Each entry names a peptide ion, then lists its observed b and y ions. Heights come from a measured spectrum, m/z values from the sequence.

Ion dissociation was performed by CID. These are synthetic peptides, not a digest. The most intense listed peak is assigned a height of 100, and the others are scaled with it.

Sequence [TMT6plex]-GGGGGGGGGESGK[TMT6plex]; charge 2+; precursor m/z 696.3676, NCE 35
287.192 11 b1
344.213 13 b2
376.276 19 y1
382.211 2 y6^2
401.235 15 b3
410.722 1 y7^2
433.297 31 y2
458.256 19 b4
467.743 1 y9^2
496.254 2 y10^2
515.278 16 b5
520.329 100 y3
524.765 4 y11^2
553.275 4 y12^2
572.299 25 b6
629.320 26 b7
649.372 20 y4
686.342 8 b8
706.393 9 y5
743.363 20 b9
763.415 25 y6
820.436 25 y7
872.406 81 b10
877.458 25 y8
934.479 18 y9
959.438 14 b11
991.501 13 y10
1016.459 18 b12
1048.522 18 y11
1105.544 28 y12

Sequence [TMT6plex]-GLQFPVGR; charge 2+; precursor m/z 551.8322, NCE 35
175.119 9 y1
214.634 7 y4^2
232.140 4 y2
287.192 13 b1
288.169 2 y5^2
331.209 1 y3
400.276 22 b2
428.262 34 y4
528.334 58 b3
575.330 21 y5
675.403 100 b4
703.389 20 y6
772.456 6 b5
816.473 10 y7
871.524 33 b6
928.545 30 b7

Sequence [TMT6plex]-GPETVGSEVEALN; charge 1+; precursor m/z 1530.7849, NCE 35
513.287 10 b3
614.335 14 b4
713.403 24 b5
770.425 9 b6
857.457 11 b7
986.499 44 b8
1085.568 38 b9
1214.610 73 b10
1244.600 2 y12
1285.647 90 b11
1398.731 100 b12

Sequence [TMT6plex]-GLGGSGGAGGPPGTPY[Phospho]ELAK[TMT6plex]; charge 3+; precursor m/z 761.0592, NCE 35
345.223 1 y4^2
376.276 22 y1
400.276 4 b2
447.313 18 y2
457.297 3 b3
514.319 5 b4
515.265 76 y6^2
560.397 11 y3
565.788 8 y7^2
594.299 1 y8^2
601.351 5 b5
642.826 4 y9^2
658.372 5 b6
689.440 14 y4
691.352 22 y10^2
715.394 9 b7
719.863 14 y11^2
748.373 36 y12^2
783.892 2 y13^2
786.431 18 b8
812.403 3 y14^2
840.913 3 y15^2
843.452 19 b9
884.429 3 y16^2
900.474 100 b10
912.940 2 y17^2
932.469 12 y5
941.451 3 y18^2
997.526 6 b11
1029.522 26 y6
1094.579 1 b12
1130.570 1 y7
1151.601 4 b13
1252.648 21 b14
1284.644 1 y9

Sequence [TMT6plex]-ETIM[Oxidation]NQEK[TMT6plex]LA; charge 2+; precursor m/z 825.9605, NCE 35
359.213 26 b1
460.260 25 b2
560.397 44 y3
573.345 28 b3
596.334 1 y8^2
646.858 4 y9^2
689.440 20 y4
720.380 12 b4
724.895 98 b8^2
781.437 100 b9^2
834.423 4 b5
931.541 26 y6
962.481 10 b6
1078.576 20 y7
1091.524 25 b7
1191.661 9 y8
1292.708 25 y9

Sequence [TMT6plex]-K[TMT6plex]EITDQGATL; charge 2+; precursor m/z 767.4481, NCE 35
489.267 4 y5
523.318 100 b5^2
587.428 23 b1
615.858 55 b7^2
651.377 77 b8^2
701.901 57 b9^2
705.341 2 y7
716.471 6 b2
829.555 6 b3
930.602 4 b4
1045.629 21 b5
1173.688 4 b6
1230.709 2 b7
1301.747 4 b8

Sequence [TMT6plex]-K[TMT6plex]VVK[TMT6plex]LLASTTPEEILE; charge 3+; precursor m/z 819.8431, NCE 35
261.145 4 y2
571.915 2 b4^2
628.457 2 b5^2
684.999 8 b6^2
686.497 9 b2
720.518 9 b7^2
729.367 9 y6
764.034 8 b8^2
865.081 64 b10^2
978.129 11 b12^2
1042.650 96 b13^2
1099.192 100 b14^2
1155.734 2 b15^2

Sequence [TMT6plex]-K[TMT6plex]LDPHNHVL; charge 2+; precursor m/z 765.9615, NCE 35
368.229 1 y3
482.272 2 y4
582.351 3 b6^2
587.428 2 b1
650.880 18 b7^2
700.512 25 b2
716.384 57 y6
815.539 100 b3
1049.651 3 b5
1163.694 3 b6

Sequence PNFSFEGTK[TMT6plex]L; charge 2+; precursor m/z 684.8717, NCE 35
212.103 5 b2
359.171 9 b3
446.203 4 b4
489.360 14 y2
505.790 2 y7^2
579.324 6 y8^2
590.407 11 y3
593.272 7 b5
619.324 100 b9^2
636.345 4 y9^2
647.429 45 y4
722.314 12 b6
776.472 23 y5
779.336 4 b7
880.384 3 b8
923.540 15 y6
1010.572 16 y7
1157.640 10 y8

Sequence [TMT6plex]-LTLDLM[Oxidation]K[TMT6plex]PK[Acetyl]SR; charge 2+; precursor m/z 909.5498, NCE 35
343.254 10 b1
432.257 1 y3
443.787 1 y5^2
444.302 10 b2
517.305 2 y6^2
529.309 31 y4
557.386 9 b3
573.847 25 y7^2
631.360 2 y8^2
645.399 3 b7^2
672.413 100 b4
687.902 1 y9^2
693.925 4 b8^2
738.426 6 y10^2
778.978 1 b9^2
785.497 14 b5
822.494 5 b10^2
886.567 18 y5
932.532 4 b6
1033.603 6 y6
1146.687 47 y7
1261.714 9 y8
1289.790 11 b7
1374.798 4 y9
1475.845 9 y10
1556.949 1 b9
1643.981 4 b10

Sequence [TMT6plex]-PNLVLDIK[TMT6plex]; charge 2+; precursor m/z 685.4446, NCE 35
359.239 1 y4^2
376.276 21 y1
441.266 6 b2
489.360 90 y2
554.350 17 b3
604.387 10 y3
653.418 44 b4
717.471 19 y4
766.502 10 b5
816.539 14 y5
881.529 100 b6
929.623 4 y6
994.613 10 b7
1043.666 3 y7

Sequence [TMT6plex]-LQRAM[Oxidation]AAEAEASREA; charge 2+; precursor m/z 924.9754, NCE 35
343.254 6 b1
375.199 3 y3
462.231 6 y4
471.313 6 b2
533.268 59 y5
594.324 6 b9^2
611.772 3 y12^2
627.414 18 b3
658.845 6 b10^2
662.310 15 y6
689.823 3 y13^2
694.364 9 b11^2
698.451 12 b4
733.348 100 y7
737.880 6 b12^2
753.852 18 y14^2
815.930 29 b13^2
845.486 12 b5
862.390 38 y8
880.452 82 b14^2
933.427 6 y9
987.561 3 b7
1004.464 9 y10
1116.603 44 b8
1187.640 3 b9
1222.537 6 y12
1316.683 29 b10

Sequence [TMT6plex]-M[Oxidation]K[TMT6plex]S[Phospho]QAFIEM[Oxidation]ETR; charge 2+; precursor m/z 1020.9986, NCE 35
377.206 5 b1
405.209 2 y3
506.742 2 y8^2
552.245 7 y4
681.287 10 y5
734.464 6 b2
745.380 4 b8^2
794.371 10 y6
832.899 100 y11^2
883.419 7 b10^2
901.462 6 b3
933.943 5 b11^2
941.440 43 y7
1100.557 4 b5
1140.535 12 y9
1247.626 6 b6
1307.534 5 y10
1360.710 6 b7
1489.753 5 b8
1636.788 1 b9
1664.792 2 y11
1765.831 3 b10
1866.878 1 b11

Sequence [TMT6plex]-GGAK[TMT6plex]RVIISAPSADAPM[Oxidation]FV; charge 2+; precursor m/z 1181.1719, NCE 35
509.243 3 y4
580.280 3 y5
670.943 1 b9^2
706.461 3 b10^2
834.022 3 b13^2
891.536 100 b14^2
927.054 14 b15^2
950.429 3 y9
975.580 1 b16^2
1049.098 4 b17^2
1108.498 3 y11
1122.632 4 b18^2
1140.762 7 b7
1253.846 6 b8
1340.878 3 b9
1411.915 10 b10
1782.064 10 b14
1853.101 6 b15